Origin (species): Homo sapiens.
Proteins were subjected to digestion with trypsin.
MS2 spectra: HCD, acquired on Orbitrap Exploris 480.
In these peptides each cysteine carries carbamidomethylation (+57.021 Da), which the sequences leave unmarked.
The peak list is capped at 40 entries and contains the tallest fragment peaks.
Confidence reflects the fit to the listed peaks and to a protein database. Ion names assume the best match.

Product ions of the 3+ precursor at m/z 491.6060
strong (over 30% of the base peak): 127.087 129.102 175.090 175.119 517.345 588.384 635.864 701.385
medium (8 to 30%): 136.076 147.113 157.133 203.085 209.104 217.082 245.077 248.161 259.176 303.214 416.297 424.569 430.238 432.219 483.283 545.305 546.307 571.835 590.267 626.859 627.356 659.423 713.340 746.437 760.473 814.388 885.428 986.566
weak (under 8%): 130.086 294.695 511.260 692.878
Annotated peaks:
175.119: y1
303.214: y2
416.297: y3
517.345: y4
259.176: y4^2
588.384: y5
294.695: y5^2
659.423: y6
760.473: y7
986.566: y9
571.835: y10^2
635.864: y11^2
701.385: y12^2
203.085: b2
713.340: b6
814.388: b7
885.428: b8
626.859: y11-H2O^2
627.356: y11-NH3^2
692.878: y12-NH3^2
175.090: a2
511.260: int(QRPE)
Top hit: AMQRPETAATLKR
Certainty: 0.99
Explained intensity: 65%
Backbone bonds with an ion: 11 of 12
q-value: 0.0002